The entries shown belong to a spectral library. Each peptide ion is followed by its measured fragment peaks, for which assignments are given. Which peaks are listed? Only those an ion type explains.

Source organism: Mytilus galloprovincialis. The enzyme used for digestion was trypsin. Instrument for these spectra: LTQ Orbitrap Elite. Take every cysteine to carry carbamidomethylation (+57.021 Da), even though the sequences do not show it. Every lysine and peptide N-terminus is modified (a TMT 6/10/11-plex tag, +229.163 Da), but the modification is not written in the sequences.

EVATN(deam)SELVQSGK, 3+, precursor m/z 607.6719
(230.170,100%) "cleaved tag" / (961.465,90%) "b7" / (745.392,57%) "b5" / (520.329,46%) "y3" / (529.319,46%) "b3" / (433.296,33%) "y2" / (458.281,32%) "b2" / (376.276,31%) "y1" / (648.388,30%) "y4" / (933.470,28%) "a7" /
(832.420,26%) "b6" / (814.412,21%) "b6-H2O" / (359.213,16%) "b1" / (747.457,15%) "y5" / (502.320,10%) "y3-H2O" / (273.120,9%) "int. QSG" / (943.450,8%) "b7-H2O" / (430.285,8%) "a2" / (101.071,7%) "Imm-Q" / (612.356,6%) "b4-H2O"
Conf.: confident

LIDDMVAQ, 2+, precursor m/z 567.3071
(686.392,100%) "b4" / (147.076,30%) "y1" / (230.171,26%) "cleaved tag" / (817.431,17%) "b5" / (987.538,14%) "b7" / (218.114,13%) "y2" / (343.254,12%) "b1" / (571.365,11%) "b3" / (916.494,11%) "b6" / (456.339,7%) "b2" /
(315.262,5%) "a1" / (104.053,4%) "Imm-M"
Conf.: confident

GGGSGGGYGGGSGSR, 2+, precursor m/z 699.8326
(230.170,100%) "cleaved tag" / (659.330,94%) "b7" / (136.076,72%) "Imm-Y" / (175.119,71%) "y1" / (158.093,52%) "y1-NH3" / (794.398,44%) "a8" / (797.351,30%) "y9" / (602.307,29%) "b6" / (560.245,28%) "y7-NH3" / (302.146,27%) "y3-NH3" /
(822.392,26%) "b8" / (245.124,24%) "y2-NH3" / (344.213,23%) "b2" / (520.247,22%) "y6" / (577.268,20%) "y7" / (112.087,19%) "Imm-R-NH3" / (401.234,19%) "b3" / (287.192,16%) "b1" / (373.238,15%) "a3"
Conf.: confident